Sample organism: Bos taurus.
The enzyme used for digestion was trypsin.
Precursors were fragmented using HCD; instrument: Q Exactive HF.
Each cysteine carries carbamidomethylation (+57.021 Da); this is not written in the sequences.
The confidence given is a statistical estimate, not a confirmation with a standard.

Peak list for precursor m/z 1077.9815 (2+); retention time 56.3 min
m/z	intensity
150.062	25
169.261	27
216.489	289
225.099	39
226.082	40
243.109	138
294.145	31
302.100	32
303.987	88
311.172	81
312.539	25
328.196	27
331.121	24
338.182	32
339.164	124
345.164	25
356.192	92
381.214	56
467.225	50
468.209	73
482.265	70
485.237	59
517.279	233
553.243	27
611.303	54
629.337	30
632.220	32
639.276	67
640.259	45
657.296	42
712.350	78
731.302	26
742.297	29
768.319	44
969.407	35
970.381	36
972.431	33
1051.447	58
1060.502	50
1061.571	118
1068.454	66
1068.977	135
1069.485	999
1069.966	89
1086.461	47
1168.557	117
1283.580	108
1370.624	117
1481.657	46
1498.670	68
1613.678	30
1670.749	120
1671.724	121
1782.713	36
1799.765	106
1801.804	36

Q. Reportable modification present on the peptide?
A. No modification to report.

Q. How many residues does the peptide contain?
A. 19 residues.

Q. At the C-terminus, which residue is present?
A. Lysine, K.

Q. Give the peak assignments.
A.
  381.214 y3 +SFK
  482.265 y4 +T
  611.303 y5 +E
  712.350 y6 +T
  972.431 y8 +ME
  1069.485 y9 +P
  1168.557 y10 +V
  1283.580 y11 +D
  1370.624 y12 +S
  1498.670 y13 +Q
  1799.765 y16 +EGD
  243.109 b2 +QN
  356.192 b3 +I
  485.237 b4 +E
  1086.461 b10
  1481.657 y13-17
  225.099 b2-18
  226.082 b2-17
  338.182 b3-18
  339.164 b3-17
  467.225 b4-18
  468.209 b4-17
  639.276 b6-18
  640.259 b6-17
  768.319 b7-17
  970.381 b9-17
  1068.454 b10-18
  328.196 a3
  1068.977 precursor-18^2
  302.100 EGD internal

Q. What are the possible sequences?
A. QNIEGDQSDVPMETETSFK, confident

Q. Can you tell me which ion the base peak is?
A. m/z 1069.485, ion y9, the last 9 residues (PMETETSFK), charge 1+.

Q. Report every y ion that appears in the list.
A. y3, y4, y5, y6, y8, y9, y10, y11, y12, y13 and y16.